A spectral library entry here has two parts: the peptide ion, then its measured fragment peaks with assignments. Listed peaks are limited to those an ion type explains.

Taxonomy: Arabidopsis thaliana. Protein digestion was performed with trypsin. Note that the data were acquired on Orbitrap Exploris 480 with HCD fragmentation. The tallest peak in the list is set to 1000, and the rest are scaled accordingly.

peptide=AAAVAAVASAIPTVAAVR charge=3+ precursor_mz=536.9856
713.417 1000 [y7] / 695.413 52 [y7-18] / 694.385 73 [b9-18] / 616.369 142 [y6]
554.322 100 [b7] / 515.323 103 [y5] / 455.256 135 [b6] / 416.252 83 [y4]
384.219 51 [b5] / 357.213 138 [y7(2+)] / 313.181 63 [b4] / 285.188 49 [a4]
214.116 149 [b3] / 175.117 44 [y1] / 143.080 142 [b2]
Estimated confidence: 0.99

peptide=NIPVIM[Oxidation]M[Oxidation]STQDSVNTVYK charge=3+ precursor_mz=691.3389
1471.653 22 [y13-64] / 1388.629 21 [y12] / 1324.621 25 [y12-64] / 1154.547 42 [y10]
1053.501 71 [y9] / 1036.479 45 [y9-17] / 925.451 140 [y8] / 922.931 50 [y16(2+)]
810.425 103 [y7] / 723.389 44 [y6] / 624.326 103 [y5] / 510.284 53 [y4]
457.242 89 [int(PVIM[Oxidation])] / 409.238 46 [y3] / 325.183 24 [b3] / 315.161 23 [int(VNT)]
310.209 65 [int(IPV)] / 310.171 155 [y2] / 295.075 28 [int(M[Oxidation]M[Oxidation])] / 292.161 18 [y2-18]
261.123 39 [int(IM[Oxidation])] / 228.131 157 [b2] / 216.095 37 [int(NT)] / 200.137 1000 [a2]
198.084 26 [int(NT-18)] / 197.126 188 [int(PV)] / 169.131 151 [int(PV-28)] / 147.111 84 [y1]
136.074 40 [imm. Y] / 130.085 45 [y1-17] / 129.101 80 [y1-18]
Estimated confidence: 0.99